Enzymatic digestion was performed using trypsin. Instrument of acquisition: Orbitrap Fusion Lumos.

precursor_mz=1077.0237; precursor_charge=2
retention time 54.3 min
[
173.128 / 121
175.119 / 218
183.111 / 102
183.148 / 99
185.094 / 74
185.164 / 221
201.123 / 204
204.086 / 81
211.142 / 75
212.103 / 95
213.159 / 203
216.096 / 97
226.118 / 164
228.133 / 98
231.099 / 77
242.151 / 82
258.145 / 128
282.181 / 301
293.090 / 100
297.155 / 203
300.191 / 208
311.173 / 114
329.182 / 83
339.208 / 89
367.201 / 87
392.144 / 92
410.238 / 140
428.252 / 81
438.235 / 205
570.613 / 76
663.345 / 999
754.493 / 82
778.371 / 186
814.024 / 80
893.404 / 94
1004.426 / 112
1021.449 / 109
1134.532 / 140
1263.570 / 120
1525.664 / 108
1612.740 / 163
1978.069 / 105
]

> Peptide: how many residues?
The peptide has 20 residues.

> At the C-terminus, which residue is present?
It is lysine (K).

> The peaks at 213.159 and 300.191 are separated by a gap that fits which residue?
The step is 87.032; serine (S) has residue mass 87.032 and matches it.

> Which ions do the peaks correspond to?
ion	m/z
y6	663.345
b3-H2O	282.181
a2	185.164
b3	300.191
y4	438.235
int(LS)	201.123
int(PQA)	297.155
b2	213.159
y7	778.371
int(PQ)	226.118
y14	1612.740
y10	1134.532
int(SIG)	258.145
int(LS-CO)	173.128
y11	1263.570
y9-NH3	1004.426
y9	1021.449
y13	1525.664
int(LS-H2O)	183.111
int(GAS)	216.096
y8	893.404
int(FDE)	392.144
y3	367.201
int(SIGA)	329.182
int(LQ)	242.151

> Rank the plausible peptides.
VLSIGASFDELQDDPQAGYK (prob. 0.99)